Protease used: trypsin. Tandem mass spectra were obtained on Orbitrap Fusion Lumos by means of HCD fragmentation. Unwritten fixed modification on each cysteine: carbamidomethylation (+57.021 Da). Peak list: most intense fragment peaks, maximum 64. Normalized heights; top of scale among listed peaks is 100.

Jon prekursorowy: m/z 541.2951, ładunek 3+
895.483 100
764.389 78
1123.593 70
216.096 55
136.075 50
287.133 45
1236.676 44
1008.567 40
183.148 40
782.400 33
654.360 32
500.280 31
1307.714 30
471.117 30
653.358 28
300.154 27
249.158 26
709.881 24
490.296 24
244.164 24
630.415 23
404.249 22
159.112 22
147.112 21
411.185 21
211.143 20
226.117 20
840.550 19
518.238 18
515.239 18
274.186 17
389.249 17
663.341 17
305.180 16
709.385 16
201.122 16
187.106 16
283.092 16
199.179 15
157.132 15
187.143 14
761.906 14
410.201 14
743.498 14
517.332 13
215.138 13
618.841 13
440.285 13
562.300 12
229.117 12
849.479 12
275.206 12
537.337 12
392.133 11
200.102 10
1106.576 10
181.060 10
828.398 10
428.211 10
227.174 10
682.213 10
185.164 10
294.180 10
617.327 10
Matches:
1. VSQALDILT(+27.99)YTNKK 90%
Modified residues: formylation on T9; Formula: C72H120N18O24; Precursor error: -5.4 ppm; Matched intensity: 62%; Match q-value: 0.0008
Fragment annotation: 136.08: Imm-Y, 147.11: y1, 159.11: a2, 187.11: b2, 199.18: int(IL-CO), 200.10: int(QA), 201.12: int(LD-CO), 216.10: int(SQ), 227.17: int(IL), 229.12: int(LD), 275.21: y2, 287.13: int(SQA), 300.15: int(ALD), 389.25: y3, 428.21: int(QALD), 490.30: y4, 562.30: y9^2, 618.84: y10^2, 653.36: y5, 654.36: y11^2, 709.39: b7-H2O, 709.88: y12-NH3^2, 761.91: y13^2, 764.39: y6-H2O, 782.40: y6, 895.48: y7, 1008.57: y8, 1106.58: y9-NH3, 1123.59: y9, 1236.68: y10, 1307.71: y11